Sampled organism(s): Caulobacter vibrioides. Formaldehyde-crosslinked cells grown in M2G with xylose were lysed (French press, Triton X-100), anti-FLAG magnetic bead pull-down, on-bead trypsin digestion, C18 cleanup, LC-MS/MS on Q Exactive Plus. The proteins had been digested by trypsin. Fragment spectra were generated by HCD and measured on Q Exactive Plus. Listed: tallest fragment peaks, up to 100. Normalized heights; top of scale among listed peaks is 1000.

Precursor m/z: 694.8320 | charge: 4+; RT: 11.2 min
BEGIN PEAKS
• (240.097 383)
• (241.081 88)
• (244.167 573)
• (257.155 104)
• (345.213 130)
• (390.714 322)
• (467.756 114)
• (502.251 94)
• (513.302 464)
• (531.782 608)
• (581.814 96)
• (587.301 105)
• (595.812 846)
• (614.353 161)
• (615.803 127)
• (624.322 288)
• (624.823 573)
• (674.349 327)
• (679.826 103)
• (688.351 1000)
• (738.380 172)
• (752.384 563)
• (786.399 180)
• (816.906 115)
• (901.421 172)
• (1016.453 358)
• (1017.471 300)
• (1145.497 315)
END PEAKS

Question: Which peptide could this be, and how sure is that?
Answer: GQRRPGQPGQQGQQQEDDGDTPATPK [confident, 99%]

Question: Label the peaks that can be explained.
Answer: 244.17: y(2), 257.16: y(5)^2, 345.21: y(3), 390.71: b(7)^2, 467.76: b(9)^2, 513.30: y(5), 531.78: b(10)^2, 587.30: b(11)-NH3^2, 595.81: b(11)^2, 614.35: y(6), 615.80: b(12)-NH3^2, 624.32: b(12)^2, 688.35: b(13)^2, 752.38: b(14)^2, 786.40: y(8), 901.42: y(9), 1016.45: y(10), 1145.50: y(11)

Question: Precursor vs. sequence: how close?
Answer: The error is +2.5 ppm relative to the theoretical m/z of 694.8303.

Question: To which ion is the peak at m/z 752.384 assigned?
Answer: The ion at m/z 752.384 is b(14)^2, corresponding to the first 14 residues (GQRRPGQPGQQGQQ), charge 2+.

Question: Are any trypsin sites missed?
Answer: Yes, 1; the enzyme did not cut after R3.

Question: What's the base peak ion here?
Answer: The m/z 688.351 peak is b(13)^2, meaning the first 13 residues (GQRRPGQPGQQGQ), charge 2+.